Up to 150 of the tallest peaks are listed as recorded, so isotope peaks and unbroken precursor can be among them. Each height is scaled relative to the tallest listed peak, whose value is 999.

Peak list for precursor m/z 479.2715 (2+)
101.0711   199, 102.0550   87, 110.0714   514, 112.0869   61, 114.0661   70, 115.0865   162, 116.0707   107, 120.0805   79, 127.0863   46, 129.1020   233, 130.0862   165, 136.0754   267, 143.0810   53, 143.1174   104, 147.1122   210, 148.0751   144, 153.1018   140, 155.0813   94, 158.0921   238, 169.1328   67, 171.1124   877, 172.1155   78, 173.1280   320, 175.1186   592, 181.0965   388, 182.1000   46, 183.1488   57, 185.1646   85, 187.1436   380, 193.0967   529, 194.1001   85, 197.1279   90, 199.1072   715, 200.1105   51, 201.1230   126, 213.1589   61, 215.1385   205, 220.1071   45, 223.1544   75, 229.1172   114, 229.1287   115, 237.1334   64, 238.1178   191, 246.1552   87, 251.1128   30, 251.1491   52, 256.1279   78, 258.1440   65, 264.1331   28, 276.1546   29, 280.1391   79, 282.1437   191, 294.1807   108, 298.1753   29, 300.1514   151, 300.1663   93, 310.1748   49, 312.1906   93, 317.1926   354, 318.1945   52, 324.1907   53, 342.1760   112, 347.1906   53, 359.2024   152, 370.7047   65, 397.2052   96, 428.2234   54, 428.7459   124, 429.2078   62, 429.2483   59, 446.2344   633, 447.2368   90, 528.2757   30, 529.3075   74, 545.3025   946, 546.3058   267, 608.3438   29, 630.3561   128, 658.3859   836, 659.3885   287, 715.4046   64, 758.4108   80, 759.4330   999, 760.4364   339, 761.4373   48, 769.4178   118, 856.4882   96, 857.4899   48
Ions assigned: 175.1186 (y1 +R) | 246.1552 (y2 +A) | 317.1926 (y3 +A) | 446.2344 (y4 +E) | 545.3025 (y5 +V) | 658.3859 (y6 +L) | 759.4330 (y7 +T) | 856.4882 (y8 +P) | 428.7459 (y8^2+) | 199.1072 (b2 +TP) | 300.1514 (b3 +T) | 158.0921 (y1-17) | 229.1287 (y2-17) | 300.1663 (y3-17) | 428.2234 (y4-18) | 429.2078 (y4-17) | 528.2757 (y5-17) | 181.0965 (b2-18) | 282.1437 (b3-18) | 171.1124 (a2) | 115.0865 (internal-AA-28) | 143.0810 (internal-AA) | 185.1646 (internal-LV-28) | 187.1436 (internal-TL-28) | 197.1279 (internal-TL-18) | 201.1230 (internal-VE-28) | 213.1589 (internal-LV) | 215.1385 (internal-TL) | 229.1172 (internal-VE) | 294.1807 (internal-PTL-18) | 312.1906 (internal-PTL) | 102.0550 (E immonium) | 112.0869 (R-17 immonium) | 172.1155 (a2 isotope) | 182.1000 (b2-18 isotope) | 200.1105 (b2 isotope) | 318.1945 (y3 isotope) | 429.2483 (y8^2+ isotope) | 447.2368 (y4 isotope) | 546.3058 (y5 isotope) | 659.3885 (y6 isotope) | 760.4364 (y7 isotope) | 761.4373 (y7 2nd isotope) | 857.4899 (y8 isotope)
Ranking:
- TPTLVEAAR 99%
Mods: none
Elemental formula: C41H72N12O14
Monoisotopic mass: 956.5291 Da
Intensity explained: 67%
Backbone bonds with an ion: 8 of 8
Measured neutral mass: 956.528 Da

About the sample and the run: The sample comes from Rattus norvegicus. Conditions of this sample: method: nanoLC-MS/MS, data-dependent acquisition, label-free. The proteins underwent trypsin digestion.